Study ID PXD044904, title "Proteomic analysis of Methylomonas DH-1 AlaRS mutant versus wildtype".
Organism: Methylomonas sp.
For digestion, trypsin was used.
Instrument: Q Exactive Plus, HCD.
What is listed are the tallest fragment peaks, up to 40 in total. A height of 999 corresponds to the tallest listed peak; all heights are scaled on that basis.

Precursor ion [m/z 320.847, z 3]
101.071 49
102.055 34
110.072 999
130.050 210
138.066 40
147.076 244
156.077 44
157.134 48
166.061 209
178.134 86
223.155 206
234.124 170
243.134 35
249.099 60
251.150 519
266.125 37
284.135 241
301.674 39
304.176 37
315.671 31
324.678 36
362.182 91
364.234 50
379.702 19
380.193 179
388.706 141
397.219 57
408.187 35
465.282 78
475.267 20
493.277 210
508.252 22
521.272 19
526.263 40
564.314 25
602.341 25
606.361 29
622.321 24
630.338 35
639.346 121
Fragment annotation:
m/z 147.076: y1
m/z 284.135: y2
m/z 397.219: y3
m/z 526.263: y4
m/z 639.346: y5
m/z 388.706: y6(2+)
m/z 564.314: b5
m/z 130.050: y1-NH3
m/z 266.125: y2-H2O
m/z 380.193: y3-NH3
m/z 508.252: y4-H2O
m/z 622.321: y5-NH3
m/z 379.702: y6-H2O(2+)
m/z 304.176: b3-H2O
m/z 157.134: a2
m/z 223.155: LH-CO internal
m/z 243.134: LE internal
m/z 251.150: LH internal
m/z 364.234: LHL internal
m/z 493.277: LHLE internal
m/z 101.071: imm Q
m/z 102.055: imm E
m/z 110.072: imm H
First choice: ALHLEIHQ [99%]
Elemental formula: C43H69N13O12
Theoretical neutral mass: 959.5189 Da
Share of listed intensity explained: 77%
Neutral mass: 959.519 Da
Order not shown by the fragments: A1-L2